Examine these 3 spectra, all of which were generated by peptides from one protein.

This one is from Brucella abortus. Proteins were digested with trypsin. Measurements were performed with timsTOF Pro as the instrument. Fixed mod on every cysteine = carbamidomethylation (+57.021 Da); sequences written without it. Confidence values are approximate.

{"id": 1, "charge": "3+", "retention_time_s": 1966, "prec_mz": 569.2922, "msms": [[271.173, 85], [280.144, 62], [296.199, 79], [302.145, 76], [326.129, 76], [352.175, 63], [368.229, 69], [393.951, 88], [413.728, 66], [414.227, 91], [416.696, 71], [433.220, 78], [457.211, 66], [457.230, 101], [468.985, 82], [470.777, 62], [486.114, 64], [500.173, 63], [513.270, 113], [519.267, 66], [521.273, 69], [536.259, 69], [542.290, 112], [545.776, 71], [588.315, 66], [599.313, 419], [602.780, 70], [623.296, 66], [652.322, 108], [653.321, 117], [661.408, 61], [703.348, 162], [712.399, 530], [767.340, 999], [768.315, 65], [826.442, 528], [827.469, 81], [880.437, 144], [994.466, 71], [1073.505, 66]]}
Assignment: VKDAAGGLNIDMNM(+15.99)LK [90%]; else VKDAAGGLNIDM(+15.99)NMLK [5%]
Fragment assignments for the leading candidate: [(767.340, "y6"), (712.399, "b8"), (826.442, "b9"), (599.313, "b7"), (880.437, "y7"), (542.290, "b6"), (652.322, "y5"), (414.227, "b4"), (545.776, "y9-NH3^2+"), (994.466, "y8"), (602.780, "y11-NH3^2+"), (521.273, "y4"), (413.728, "b9^2+"), (519.267, "b11-NH3^2+"), (588.315, "y5-CH4SO")]

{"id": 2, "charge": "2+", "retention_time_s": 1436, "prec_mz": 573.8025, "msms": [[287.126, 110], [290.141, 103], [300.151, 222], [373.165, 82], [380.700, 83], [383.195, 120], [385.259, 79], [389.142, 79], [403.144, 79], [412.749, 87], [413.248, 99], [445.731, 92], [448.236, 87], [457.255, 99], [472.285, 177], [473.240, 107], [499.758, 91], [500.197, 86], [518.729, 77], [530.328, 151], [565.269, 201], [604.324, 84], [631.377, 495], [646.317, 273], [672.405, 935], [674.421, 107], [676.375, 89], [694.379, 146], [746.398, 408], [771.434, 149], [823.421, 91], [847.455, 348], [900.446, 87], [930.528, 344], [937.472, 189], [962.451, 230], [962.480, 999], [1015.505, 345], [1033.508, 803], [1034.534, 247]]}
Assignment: IADTDTEIIR [99%]
Fragment assignments: [(962.480, "y8"), (1033.508, "y9"), (631.377, "y5"), (746.398, "y6"), (847.455, "y7"), (1015.505, "y9-H2O"), (300.151, "b3"), (530.328, "y4"), (383.195, "b4-H2O"), (403.144, "internal ADTD")]

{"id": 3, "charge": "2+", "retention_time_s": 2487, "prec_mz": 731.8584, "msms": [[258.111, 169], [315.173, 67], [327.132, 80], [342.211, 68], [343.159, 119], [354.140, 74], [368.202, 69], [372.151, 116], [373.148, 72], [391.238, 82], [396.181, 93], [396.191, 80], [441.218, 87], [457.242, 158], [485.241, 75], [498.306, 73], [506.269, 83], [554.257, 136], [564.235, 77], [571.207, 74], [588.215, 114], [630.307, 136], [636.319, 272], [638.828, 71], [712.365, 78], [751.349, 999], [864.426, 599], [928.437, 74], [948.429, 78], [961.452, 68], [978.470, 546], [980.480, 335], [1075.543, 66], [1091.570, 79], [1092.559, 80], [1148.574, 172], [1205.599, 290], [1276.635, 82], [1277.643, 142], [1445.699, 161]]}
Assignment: DAAGGLNIDMNMLK [99%]
Fragment assignments: [(751.349, "y6"), (864.426, "y7"), (978.470, "y8"), (1205.599, "y11"), (636.319, "y5"), (1148.574, "y10"), (258.111, "b3"), (457.242, "a6"), (630.307, "y12-NH3^2+"), (343.159, "internal NID"), (372.151, "b5"), (391.238, "y3"), (1276.635, "y12"), (1091.570, "y9"), (712.365, "b8"), (485.241, "b6"), (354.140, "b5-H2O"), (638.828, "y12^2+"), (961.452, "y8-NH3")]

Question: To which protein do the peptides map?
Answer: ABC transporter, ATP-binding protein (BruAb1_0941, Q57DH9).

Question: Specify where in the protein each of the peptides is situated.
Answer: IADTDTEIIR (11-20), VKDAAGGLNIDMNMLK (126-141), DAAGGLNIDMNMLK (128-141).

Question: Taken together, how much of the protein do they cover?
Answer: 26 of 251 residues, which is 10%.